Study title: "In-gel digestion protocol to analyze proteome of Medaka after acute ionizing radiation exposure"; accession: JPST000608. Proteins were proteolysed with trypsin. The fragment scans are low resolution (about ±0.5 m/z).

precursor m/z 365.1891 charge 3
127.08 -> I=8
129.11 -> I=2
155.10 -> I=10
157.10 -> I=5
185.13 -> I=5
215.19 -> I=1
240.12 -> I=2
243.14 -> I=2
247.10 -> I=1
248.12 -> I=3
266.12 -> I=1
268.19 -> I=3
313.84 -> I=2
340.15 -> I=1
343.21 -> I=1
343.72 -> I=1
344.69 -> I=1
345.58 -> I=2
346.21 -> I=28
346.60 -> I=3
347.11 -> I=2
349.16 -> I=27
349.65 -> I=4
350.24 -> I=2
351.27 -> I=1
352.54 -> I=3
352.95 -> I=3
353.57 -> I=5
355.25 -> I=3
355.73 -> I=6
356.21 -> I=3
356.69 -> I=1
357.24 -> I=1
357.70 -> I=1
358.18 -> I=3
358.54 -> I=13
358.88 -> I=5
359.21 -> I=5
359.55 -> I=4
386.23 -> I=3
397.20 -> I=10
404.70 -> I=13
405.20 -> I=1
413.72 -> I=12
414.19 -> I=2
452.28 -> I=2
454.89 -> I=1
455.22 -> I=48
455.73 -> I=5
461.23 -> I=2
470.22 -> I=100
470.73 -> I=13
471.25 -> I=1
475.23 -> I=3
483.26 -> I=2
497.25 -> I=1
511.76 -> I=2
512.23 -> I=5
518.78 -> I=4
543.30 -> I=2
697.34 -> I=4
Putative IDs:
#1 GPLEGKDYSK (firm)
Elemental formula: C48H76N12O17
Theoretical neutral mass: 1092.5451 Da
Precursor error: +0.3 ppm
Explained intensity: 55%
Bond coverage: 4 of 9
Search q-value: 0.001
Stretches of unproven order: E4-K6, D7-K10
Annotation: 127.08: a2, 129.11: y1-H2O, 155.10: b2, 240.12: a3, 268.19: b3, 346.21: y9+++, 349.16: y6++ or b7++, 397.20: y3 or b4, 404.70: y7-H2O++, 413.72: y7++, 470.22: y8++, 512.23: y4, 518.78: y9++